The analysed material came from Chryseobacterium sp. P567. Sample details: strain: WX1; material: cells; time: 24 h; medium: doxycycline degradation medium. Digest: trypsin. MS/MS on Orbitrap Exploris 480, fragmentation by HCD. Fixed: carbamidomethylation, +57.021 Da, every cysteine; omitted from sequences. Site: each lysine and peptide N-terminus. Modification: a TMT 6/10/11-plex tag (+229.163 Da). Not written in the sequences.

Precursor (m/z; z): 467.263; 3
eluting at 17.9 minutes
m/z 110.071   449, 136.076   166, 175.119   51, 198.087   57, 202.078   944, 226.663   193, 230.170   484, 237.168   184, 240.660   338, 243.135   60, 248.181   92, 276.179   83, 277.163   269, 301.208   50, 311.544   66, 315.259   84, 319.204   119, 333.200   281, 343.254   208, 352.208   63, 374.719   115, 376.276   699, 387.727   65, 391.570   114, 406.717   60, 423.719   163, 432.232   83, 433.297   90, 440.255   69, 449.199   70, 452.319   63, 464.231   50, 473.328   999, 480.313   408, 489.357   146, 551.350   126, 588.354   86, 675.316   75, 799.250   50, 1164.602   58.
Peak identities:
m/z 376.28: y1 +K
m/z 473.33: y2 +P
m/z 237.17: y2^2
m/z 588.35: y3 +D
m/z 343.25: b1 +I
m/z 480.31: b2 +H
m/z 240.66: b2^2
m/z 551.35: b3 +A
m/z 276.18: b3^2
m/z 333.20: b4^2 +N
m/z 406.72: b5^2 +M(+15.99)
m/z 464.23: b6^2 +D
m/z 315.26: a1
m/z 452.32: a2
m/z 110.07: imm(H)
m/z 230.17: intact tag
Leading candidate: IHANM(+15.99)DPK - very strong, 99%
Modified residues: oxidation on M5
Formula: C55[13C]8H104N14[15N]2O17S
Residues the ladder does not order: none